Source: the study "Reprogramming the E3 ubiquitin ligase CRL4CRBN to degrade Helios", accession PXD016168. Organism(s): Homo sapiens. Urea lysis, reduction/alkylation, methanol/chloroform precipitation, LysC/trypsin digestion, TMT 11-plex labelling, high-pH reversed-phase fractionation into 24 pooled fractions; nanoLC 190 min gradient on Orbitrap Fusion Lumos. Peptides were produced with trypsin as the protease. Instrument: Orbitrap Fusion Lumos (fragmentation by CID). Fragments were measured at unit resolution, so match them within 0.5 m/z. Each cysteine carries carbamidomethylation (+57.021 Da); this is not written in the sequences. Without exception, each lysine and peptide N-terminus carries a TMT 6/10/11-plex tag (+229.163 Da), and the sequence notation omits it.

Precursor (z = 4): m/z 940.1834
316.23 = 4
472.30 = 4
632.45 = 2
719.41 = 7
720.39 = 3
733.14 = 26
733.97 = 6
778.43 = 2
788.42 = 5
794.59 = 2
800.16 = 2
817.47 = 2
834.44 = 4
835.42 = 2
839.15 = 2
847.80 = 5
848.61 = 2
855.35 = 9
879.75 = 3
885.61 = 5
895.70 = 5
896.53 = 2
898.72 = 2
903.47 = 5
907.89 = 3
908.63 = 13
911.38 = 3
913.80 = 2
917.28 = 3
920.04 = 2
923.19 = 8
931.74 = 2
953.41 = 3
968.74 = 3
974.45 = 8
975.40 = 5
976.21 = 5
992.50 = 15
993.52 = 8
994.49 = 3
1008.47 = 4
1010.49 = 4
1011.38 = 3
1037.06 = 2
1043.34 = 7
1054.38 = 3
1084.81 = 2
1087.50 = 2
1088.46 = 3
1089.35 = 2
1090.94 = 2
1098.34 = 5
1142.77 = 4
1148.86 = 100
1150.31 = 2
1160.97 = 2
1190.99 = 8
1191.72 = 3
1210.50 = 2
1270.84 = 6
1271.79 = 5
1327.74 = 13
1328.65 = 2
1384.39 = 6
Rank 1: EEM[Oxidation]EMDPKPDLDSDSWCLLGTDSCRPSL
Confidence: 65%
Next best: EEMEM[Oxidation]DPKPDLDSDSWCLLGTDSCRPSL [30%]
Too few site-determining ions to place the modification firmly.
Protein: Serine/threonine-protein kinase Nek9 (NEK9, Q8TD19)
Protein's organism: Homo sapiens
Observed mass: 3756.704 Da
Annotation for the leading candidate: [(733.14, "b8++"), (992.50, "y9"), (993.52, "y9 13C"), (1190.99, "b16++"), (974.45, "y9-H2O"), (719.41, "y6"), (1270.84, "b17++"), (975.40, "y9-H2O 13C"), (316.23, "y3"), (1010.49, "b6"), (472.30, "y4"), (834.44, "y7"), (720.39, "y6 13C"), (1011.38, "b6 13C"), (632.45, "y5"), (1087.50, "y10-H2O"), (835.42, "y7 13C")]